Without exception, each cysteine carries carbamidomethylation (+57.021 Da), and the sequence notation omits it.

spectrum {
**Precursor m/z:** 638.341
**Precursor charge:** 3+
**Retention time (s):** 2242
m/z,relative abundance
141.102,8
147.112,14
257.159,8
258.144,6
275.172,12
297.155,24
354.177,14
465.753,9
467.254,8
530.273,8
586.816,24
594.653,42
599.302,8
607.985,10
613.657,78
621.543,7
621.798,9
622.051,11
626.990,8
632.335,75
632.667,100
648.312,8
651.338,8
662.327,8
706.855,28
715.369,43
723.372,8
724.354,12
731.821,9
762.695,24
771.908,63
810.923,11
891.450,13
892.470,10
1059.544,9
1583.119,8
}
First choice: QK(gg)LQELELQREEQK - very high, 99%
Modified residues: a diglycine remnant of ubiquitin on K2; Chemical formula: C80H137N25O29; Matched intensity: 59%; Backbone bonds with an ion: 8 of 13; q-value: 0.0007; Source protein: A-kinase anchoring protein 17A (Akap17a, A0AAA9WW07); Residues: 332-345; Neutral mass: 1912.001 Da
Peaks accounted for:
- 147.112: y1
- 257.159: y2-H2O
- 258.144: y2-NH3
- 275.172: y2
- 354.177: b2-NH3
- 465.753: y7^2
- 530.273: y8^2
- 586.816: y9^2
- 632.335: p-H2O^3
- 632.667: p-NH3^3
- 651.338: y10^2
- 706.855: y11-NH3^2
- 715.369: y11^2
- 723.372: b5-H2O
- 771.908: y12^2
- 810.923: b12-H2O^2
- 1059.544: y8

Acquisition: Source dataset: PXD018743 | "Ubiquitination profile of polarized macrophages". Sample source (organism): Mus musculus. Conditions of this sample: material: macrophages; treatment: vehicle (PBS); extract: K-ε-GG ubiquitin remnant peptide enrichment. The protease here was trypsin. Data were collected with HCD fragmentation on Q Exactive.